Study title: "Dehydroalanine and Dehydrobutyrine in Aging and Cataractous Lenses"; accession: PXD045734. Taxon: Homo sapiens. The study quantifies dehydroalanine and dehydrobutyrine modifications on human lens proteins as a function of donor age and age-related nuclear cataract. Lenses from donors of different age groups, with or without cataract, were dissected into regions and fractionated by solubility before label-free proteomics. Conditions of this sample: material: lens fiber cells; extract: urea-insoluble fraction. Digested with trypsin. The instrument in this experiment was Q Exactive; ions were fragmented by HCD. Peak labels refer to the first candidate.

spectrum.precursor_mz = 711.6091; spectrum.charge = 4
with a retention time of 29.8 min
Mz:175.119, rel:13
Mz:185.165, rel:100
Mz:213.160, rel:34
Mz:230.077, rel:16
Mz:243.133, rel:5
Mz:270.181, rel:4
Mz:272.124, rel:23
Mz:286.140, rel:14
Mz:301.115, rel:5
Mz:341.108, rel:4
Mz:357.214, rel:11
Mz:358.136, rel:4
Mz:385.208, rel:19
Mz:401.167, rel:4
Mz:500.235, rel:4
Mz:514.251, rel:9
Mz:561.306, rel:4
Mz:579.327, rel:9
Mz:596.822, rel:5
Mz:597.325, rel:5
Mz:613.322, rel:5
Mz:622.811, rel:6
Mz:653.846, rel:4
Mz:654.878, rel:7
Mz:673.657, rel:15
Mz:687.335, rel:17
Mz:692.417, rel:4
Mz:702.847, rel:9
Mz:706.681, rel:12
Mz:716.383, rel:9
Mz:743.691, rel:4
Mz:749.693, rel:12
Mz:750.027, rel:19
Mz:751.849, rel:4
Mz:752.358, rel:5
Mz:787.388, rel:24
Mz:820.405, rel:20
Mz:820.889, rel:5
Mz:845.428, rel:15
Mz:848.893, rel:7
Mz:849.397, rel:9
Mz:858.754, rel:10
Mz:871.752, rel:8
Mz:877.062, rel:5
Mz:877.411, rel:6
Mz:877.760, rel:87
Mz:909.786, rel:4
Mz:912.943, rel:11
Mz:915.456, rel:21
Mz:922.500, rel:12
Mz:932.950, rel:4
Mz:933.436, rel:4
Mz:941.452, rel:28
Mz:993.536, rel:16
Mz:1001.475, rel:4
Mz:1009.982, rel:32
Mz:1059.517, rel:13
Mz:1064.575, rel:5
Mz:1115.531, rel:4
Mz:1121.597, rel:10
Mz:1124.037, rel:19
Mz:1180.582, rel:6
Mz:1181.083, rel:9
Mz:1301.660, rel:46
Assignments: [(175.119, "y(1)"), (579.327, "y(5)"), (716.383, "y(6)"), (845.428, "y(7)"), (622.811, "y(10)(2+)"), (687.335, "y(11)(2+)"), (751.849, "y(12)(2+)"), (848.893, "y(13)(2+)"), (912.943, "y(14)(2+)"), (941.452, "y(15)(2+)"), (1009.982, "y(16)(2+)"), (673.657, "y(16)(3+)"), (1059.517, "y(17)(2+)"), (706.681, "y(17)(3+)"), (1124.037, "y(18)(2+)"), (749.693, "y(18)(3+)"), (1180.582, "y(19)(2+)"), (787.388, "y(19)(3+)"), (820.405, "y(20)(3+)"), (858.754, "y(21)(3+)"), (877.760, "y(22)(3+)"), (915.456, "y(23)(3+)"), (213.160, "b(2)"), (270.181, "b(3)"), (385.208, "b(4)"), (1001.475, "y(16)-NH3(2+)"), (1115.531, "y(18)-NH3(2+)"), (185.165, "a(2)"), (357.214, "a(4)"), (243.133, "int IE"), (272.124, "int GDV"), (286.140, "int LGD"), (750.027, "y(18)(3+) isotope"), (752.358, "y(12)(2+) isotope"), (849.397, "y(13)(2+) isotope"), (1181.083, "y(19)(2+) isotope")]
Rank 1: VLGDVIEVHGKH[+57.0215]EERQDEHGFISR - likely, 75% or VLGDVIEVHGKHE[+57.0215]ERQDEHGFISR - unlikely, 5%
Too few site-determining ions to place the modification firmly.
Organism: Homo sapiens